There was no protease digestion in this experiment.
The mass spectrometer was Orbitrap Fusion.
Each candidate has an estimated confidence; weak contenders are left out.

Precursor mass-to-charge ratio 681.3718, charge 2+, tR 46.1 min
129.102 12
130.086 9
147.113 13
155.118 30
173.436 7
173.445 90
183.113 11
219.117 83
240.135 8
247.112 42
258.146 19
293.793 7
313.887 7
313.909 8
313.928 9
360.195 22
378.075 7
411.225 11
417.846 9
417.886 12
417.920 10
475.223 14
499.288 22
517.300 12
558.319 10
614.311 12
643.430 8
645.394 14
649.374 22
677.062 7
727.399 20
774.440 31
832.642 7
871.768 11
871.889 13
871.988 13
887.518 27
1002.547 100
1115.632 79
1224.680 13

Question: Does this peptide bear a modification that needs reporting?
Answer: Yes (oxidation on M1).

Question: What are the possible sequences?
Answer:
1) M[+15.9949]VIDLEKQIEK, 99%

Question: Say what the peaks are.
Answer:
147.113 → y1
517.300 → y4
645.394 → y5
774.440 → y6
887.518 → y7
1002.547 → y8
1115.632 → y9
558.319 → y9++
247.112 → b2
360.195 → b3
475.223 → b4
129.102 → y1-H2O
130.086 → y1-NH3
258.146 → y2-H2O
499.288 → y4-H2O
183.113 → b2-CH4SO
411.225 → b4-CH4SO
219.117 → a2
649.374 → prec-CH4SO++

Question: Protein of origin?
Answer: Pre-mRNA-splicing factor SYF2 (SYF2, O95926), residues 182 to 192.

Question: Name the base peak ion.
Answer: You are looking at y8 at m/z 1002.547, which corresponds to the last 8 residues (DLEKQIEK), charge 1+.

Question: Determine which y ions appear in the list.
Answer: y1, y4, y5, y6, y7, y8 and y9.

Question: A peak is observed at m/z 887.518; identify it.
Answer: Ion y7 is the peak at m/z 887.518: the last 7 residues (LEKQIEK), charge 1+.